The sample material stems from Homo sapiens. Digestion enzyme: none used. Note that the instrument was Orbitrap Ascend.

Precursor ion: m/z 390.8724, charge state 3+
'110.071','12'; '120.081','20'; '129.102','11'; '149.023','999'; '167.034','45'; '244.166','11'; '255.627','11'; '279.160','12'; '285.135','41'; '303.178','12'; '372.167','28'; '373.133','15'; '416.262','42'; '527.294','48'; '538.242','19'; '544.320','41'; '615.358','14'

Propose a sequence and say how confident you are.
FHSPSAQQRL [confident, 99%]

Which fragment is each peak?
110.071 = imm H, 120.081 = imm F, 285.135 = b_2, 372.167 = b_3, 416.262 = y_3, 527.294 = y_4-NH3, 538.242 = b_5-H2O, 544.320 = y_4, 615.358 = y_5